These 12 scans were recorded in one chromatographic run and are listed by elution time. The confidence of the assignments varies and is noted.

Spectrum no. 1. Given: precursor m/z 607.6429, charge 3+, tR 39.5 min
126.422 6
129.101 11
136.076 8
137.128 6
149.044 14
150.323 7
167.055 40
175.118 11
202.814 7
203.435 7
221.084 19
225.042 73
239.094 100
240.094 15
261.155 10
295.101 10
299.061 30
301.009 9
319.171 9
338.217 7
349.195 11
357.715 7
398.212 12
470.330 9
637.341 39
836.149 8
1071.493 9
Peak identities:
y3: 261.155
y4: 398.212
y7: 637.341
y7^2: 319.171
b10: 1071.493
y1-H2O: 129.101
Shortlist:
* LTFGHAC[+57.0215]VNALPAAHGGK - 60%

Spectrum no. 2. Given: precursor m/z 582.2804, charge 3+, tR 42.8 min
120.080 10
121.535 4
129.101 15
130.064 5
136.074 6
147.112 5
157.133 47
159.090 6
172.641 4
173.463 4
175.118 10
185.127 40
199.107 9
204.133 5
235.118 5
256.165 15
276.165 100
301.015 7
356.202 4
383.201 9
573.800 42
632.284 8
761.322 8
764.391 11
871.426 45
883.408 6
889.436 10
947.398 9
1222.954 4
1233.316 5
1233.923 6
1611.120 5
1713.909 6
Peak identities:
y1: 147.112
y2: 204.133
y6: 632.284
y7: 761.322
y8: 947.398
b2: 185.127
b3: 256.165
y1-H2O: 129.101
a2: 157.133
immonium W: 159.090
Shortlist:
* ALALSSGPTWEGHSM[+15.9949]GK - 90%

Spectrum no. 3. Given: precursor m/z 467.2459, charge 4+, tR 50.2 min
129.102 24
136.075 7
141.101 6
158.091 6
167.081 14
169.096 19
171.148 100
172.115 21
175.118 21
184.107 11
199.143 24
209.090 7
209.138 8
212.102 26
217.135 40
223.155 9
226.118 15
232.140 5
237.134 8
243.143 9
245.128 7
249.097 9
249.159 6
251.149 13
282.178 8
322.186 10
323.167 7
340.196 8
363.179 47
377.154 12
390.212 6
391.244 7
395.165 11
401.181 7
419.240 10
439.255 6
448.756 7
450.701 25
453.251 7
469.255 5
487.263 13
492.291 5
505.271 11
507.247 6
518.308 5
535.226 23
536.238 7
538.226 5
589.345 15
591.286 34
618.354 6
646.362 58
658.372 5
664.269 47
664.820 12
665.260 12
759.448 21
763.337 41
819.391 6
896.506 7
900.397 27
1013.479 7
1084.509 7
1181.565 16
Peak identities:
y1: 175.118
y2: 232.140
y3: 363.179
y5: 535.226
y6: 664.269
y7: 763.337
y8: 900.397
y8^2: 450.701
y9: 1013.479
y9^2: 507.247
y10: 1084.509
y11: 1181.565
y11^2: 591.286
y12^2: 664.820
b2: 199.143
y1-NH3: 158.091
a2: 171.148
internal PA-CO: 141.101
internal PA: 169.096
internal PN-CO: 184.107
internal HV-CO: 209.138
internal PN: 212.102
internal LH-CO: 223.155
internal HV: 237.134
internal NK: 243.143
internal FP: 245.128
internal LH: 251.149
internal PAL: 282.178
internal PNK: 340.196
internal NKF: 390.212
internal PALH: 419.240
internal PNKF: 487.263
internal PALHV: 518.308
Shortlist:
* VVPNKFPALHVEGDMGR - 99%
Another precursor seems to contribute: MLEQHIGPAVFR, 3+, precursor 466.58. Ions: y2 322.186, y4 492.291, y5 589.345, y6 646.362, y7 759.448, y8 896.506

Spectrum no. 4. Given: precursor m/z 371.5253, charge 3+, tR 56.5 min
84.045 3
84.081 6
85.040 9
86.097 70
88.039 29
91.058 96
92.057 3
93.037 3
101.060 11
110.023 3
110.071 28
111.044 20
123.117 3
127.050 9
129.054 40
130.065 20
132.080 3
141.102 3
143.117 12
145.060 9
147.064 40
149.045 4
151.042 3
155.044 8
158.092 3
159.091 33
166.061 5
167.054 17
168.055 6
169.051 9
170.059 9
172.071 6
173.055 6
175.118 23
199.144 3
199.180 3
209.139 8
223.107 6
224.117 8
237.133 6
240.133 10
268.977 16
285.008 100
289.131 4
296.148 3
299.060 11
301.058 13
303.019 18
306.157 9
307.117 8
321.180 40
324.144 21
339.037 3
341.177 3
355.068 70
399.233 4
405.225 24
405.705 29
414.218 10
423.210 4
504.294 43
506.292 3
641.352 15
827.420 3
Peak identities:
y1: 175.118
y2: 306.157
y3: 405.225
y4: 504.294
y5: 641.352
y5^2: 321.180
y6^2: 414.218
b2: 173.055
y1-NH3: 158.092
y2-NH3: 289.131
y6-NH3^2: 405.705
b2-H2O: 155.044
a1: 88.039
a2: 145.060
internal WHV: 423.210
immonium L/I: 86.097
immonium H: 110.071
immonium W: 159.091
Shortlist:
* DGIWHVVMR - 99%

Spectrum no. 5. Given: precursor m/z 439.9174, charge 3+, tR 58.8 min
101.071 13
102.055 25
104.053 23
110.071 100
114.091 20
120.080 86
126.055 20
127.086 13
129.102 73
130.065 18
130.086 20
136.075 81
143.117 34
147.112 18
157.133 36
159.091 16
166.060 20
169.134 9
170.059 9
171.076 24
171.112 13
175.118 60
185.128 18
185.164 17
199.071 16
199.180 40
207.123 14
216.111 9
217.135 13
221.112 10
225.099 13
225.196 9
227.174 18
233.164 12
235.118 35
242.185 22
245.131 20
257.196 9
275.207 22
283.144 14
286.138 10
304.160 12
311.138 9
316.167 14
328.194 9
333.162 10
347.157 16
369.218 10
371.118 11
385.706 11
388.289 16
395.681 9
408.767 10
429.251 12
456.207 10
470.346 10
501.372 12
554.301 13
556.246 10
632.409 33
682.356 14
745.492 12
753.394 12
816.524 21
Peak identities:
y1: 147.112
y2: 275.207
y3: 388.289
y4: 501.372
y5: 632.409
y6: 745.492
y7: 816.524
y7^2: 408.767
y1-H2O: 129.102
y1-NH3: 130.086
y2-H2O: 257.196
b2-H2O: 199.071
b4-H2O: 371.118
a1: 102.055
immonium M: 104.053
Shortlist:
* ESDGIALMILKK - 99%

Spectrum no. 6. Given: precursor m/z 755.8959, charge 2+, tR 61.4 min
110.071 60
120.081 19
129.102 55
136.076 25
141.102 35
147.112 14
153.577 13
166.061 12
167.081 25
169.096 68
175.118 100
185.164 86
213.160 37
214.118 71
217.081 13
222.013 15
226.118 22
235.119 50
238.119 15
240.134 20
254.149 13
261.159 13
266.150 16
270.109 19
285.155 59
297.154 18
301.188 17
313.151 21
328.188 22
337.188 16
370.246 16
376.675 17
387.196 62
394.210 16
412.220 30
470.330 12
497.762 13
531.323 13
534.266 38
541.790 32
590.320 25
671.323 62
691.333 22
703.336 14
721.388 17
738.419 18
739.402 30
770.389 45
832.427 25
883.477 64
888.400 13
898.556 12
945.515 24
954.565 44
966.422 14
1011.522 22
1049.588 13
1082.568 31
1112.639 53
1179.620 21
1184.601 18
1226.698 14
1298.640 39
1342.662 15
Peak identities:
y1: 175.118
y3: 387.196
y4: 534.266
y5: 671.323
y6: 770.389
y7: 883.477
y8: 1011.522
y9: 1082.568
y9^2: 541.790
y11: 1298.640
b2: 213.160
b3: 328.188
y8-NH3^2: 497.762
a2: 185.164
immonium H: 110.071
immonium F: 120.081
Shortlist:
* VIDTAQLVHFPDR - 90%

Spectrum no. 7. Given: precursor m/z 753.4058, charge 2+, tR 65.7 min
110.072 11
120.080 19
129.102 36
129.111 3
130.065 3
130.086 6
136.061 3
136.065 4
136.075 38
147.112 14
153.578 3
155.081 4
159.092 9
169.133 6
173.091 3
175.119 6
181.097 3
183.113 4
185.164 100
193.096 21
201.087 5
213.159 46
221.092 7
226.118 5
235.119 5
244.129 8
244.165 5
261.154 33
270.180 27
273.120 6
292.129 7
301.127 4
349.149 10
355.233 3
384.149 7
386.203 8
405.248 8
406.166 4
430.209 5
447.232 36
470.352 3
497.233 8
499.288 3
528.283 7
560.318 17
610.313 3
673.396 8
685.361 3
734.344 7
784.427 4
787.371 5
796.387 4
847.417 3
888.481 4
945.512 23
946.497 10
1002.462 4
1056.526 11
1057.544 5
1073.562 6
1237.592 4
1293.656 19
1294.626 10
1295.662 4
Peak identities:
y1: 147.112
y2: 261.154
y3: 447.232
y4: 560.318
y5: 673.396
y7: 888.481
y8: 945.512
y9: 1073.562
y11: 1293.656
b2: 213.159
b3: 270.180
b9: 946.497
y1-H2O: 129.102
y1-NH3: 130.086
y2-NH3: 244.129
y3-NH3: 430.209
y6-NH3: 784.427
y9-NH3: 1056.526
y9-H2O^2: 528.283
y10-NH3^2: 610.313
a2: 185.164
internal GY-CO: 193.096
internal GY: 221.092
internal QGS: 273.120
internal YQ: 292.129
internal WN: 301.127
internal GYQ: 349.149
internal QLL: 355.233
internal GSQL: 386.203
immonium Y: 136.075
immonium W: 159.092
Shortlist:
* IVGYQGSQLLWNK - 99%

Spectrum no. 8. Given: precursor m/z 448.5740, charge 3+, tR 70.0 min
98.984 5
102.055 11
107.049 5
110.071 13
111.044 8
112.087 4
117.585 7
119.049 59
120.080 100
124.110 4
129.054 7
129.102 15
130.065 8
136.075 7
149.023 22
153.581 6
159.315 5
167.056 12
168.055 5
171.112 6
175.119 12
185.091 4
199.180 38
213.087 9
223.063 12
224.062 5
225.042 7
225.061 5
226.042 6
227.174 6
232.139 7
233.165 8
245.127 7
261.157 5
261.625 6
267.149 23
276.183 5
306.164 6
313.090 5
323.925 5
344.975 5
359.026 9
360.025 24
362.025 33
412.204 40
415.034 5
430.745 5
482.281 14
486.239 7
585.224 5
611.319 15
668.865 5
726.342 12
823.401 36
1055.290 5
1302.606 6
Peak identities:
y1: 175.119
y2: 232.139
y4: 482.281
y5: 611.319
y5^2: 306.164
y6: 726.342
y7: 823.401
y7^2: 412.204
b2: 227.174
a2: 199.180
internal LG: 171.112
internal PD-CO: 185.091
internal PD: 213.087
internal LF-CO: 233.165
internal FP: 245.127
internal LF: 261.157
immonium E: 102.055
immonium H: 110.071
immonium R-NH3: 112.087
immonium F: 120.080
Shortlist:
* ILFFPDEHLGR - 99%

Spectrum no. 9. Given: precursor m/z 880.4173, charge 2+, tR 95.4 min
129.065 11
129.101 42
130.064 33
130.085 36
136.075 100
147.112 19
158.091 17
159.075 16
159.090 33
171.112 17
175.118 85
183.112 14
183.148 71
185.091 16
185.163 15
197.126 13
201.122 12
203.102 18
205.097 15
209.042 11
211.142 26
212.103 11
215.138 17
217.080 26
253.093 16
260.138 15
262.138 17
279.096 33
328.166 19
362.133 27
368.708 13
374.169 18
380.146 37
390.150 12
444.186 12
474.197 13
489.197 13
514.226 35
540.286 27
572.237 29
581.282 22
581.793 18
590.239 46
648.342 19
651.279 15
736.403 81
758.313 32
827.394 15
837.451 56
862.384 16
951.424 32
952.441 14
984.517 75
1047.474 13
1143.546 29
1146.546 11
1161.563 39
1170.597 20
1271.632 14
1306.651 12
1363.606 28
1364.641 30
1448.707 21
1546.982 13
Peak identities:
y1: 175.118
y4: 540.286
y6: 736.403
y7: 837.451
y8: 984.517
y9: 1170.597
y10: 1271.632
b3: 374.169
b4: 489.197
b5: 590.239
y1-NH3: 158.091
b5-H2O: 572.237
b6-H2O: 758.313
a2: 183.112
internal YDT-H2O: 362.133
internal YDT: 380.146
immonium Y: 136.075
immonium W: 159.090
Shortlist:
* [-17.0265]-QVYDTWFTPVHLDR - 90%

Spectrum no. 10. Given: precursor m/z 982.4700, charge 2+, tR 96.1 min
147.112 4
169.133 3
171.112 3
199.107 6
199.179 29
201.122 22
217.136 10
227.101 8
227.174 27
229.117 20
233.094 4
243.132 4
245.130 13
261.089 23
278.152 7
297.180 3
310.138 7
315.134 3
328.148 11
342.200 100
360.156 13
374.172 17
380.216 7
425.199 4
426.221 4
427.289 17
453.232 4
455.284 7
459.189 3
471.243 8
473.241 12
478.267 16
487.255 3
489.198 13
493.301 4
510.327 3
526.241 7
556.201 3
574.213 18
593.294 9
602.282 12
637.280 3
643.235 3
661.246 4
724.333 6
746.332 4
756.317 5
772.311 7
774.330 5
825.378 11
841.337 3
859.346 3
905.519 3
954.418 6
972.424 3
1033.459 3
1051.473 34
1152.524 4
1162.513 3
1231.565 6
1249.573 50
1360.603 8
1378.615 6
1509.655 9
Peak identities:
y1: 147.112
y2: 278.152
y4: 478.267
y5: 593.294
y6: 724.333
y7: 825.378
y8: 954.418
y9: 1051.473
y9^2: 526.241
y10: 1152.524
y11: 1249.573
y12: 1378.615
y13: 1509.655
b2: 227.174
b3: 342.200
b4: 455.284
y9-H2O: 1033.459
y11-H2O: 1231.565
y12-H2O: 1360.603
y13-H2O^2: 746.332
a2: 199.179
a4: 427.289
internal PT-CO: 171.112
internal PT: 199.107
internal SL: 201.122
internal IM-CO: 217.136
internal EP: 227.101
internal LD: 229.117
internal TM: 233.094
internal IM: 245.130
internal ME: 261.089
internal EPT-H2O: 310.138
internal EPT: 328.148
internal DIM: 360.156
internal IME: 374.172
internal EPTP: 425.199
internal MEPT: 459.189
internal LDIM: 473.241
internal DIME: 489.198
internal PETMD: 574.213
internal PETMDS: 661.246
Shortlist:
* LLDIMEPTPETMDSLMK - 99%

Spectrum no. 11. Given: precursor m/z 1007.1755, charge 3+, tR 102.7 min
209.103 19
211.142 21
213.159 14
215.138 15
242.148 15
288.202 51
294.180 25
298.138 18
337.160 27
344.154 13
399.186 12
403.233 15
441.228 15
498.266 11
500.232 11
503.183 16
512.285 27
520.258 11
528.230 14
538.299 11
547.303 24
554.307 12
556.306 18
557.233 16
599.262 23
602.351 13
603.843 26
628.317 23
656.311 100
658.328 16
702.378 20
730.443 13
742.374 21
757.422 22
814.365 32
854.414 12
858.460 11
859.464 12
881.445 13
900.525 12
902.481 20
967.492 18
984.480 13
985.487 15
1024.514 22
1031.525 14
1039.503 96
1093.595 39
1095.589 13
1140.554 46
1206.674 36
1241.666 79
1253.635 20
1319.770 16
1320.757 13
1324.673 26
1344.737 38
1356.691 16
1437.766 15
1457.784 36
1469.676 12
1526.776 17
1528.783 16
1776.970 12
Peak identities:
y2: 294.180
y4: 512.285
y6: 742.374
y9: 1039.503
y9^2: 520.258
y10: 1140.554
y11: 1253.635
y12: 1324.673
y13: 1437.766
b2: 209.103
b3: 337.160
b6: 656.311
b8: 854.414
b9: 967.492
b10: 1024.514
b14: 1469.676
a6: 628.317
internal PAE: 298.138
internal TPAE: 399.186
internal PAETE: 528.230
internal PAETEA: 599.262
Shortlist:
* AHQYGVPTIGWGSDILALTPAETEAFFK - 99%

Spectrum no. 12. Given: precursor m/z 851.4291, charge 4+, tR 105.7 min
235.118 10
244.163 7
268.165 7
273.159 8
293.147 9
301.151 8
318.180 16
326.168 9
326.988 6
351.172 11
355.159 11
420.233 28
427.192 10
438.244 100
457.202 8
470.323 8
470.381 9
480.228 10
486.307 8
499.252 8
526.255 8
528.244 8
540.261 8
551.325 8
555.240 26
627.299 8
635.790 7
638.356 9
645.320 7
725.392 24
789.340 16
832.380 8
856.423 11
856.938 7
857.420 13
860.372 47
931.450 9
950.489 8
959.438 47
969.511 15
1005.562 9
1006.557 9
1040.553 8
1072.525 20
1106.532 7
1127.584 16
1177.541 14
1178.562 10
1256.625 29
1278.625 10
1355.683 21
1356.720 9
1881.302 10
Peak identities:
y4: 438.244
y5: 551.325
y6: 638.356
y7: 725.392
y8: 856.423
y9: 969.511
y10: 1040.553
y11: 1127.584
y12: 1256.625
y13: 1355.683
b3: 318.180
b12: 1177.541
y4-H2O: 420.233
internal GTAA: 301.151
internal PGAE: 355.159
internal PGAEAE: 555.240
Shortlist:
* AFVPGAEAEYAAVLITGSGTAAVESALMSSIPHGK - 90%

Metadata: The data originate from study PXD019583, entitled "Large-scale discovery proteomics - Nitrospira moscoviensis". The sample analysed here came from Nitrospira moscoviensis. Digestion enzyme: trypsin. Source instrument: Q Exactive.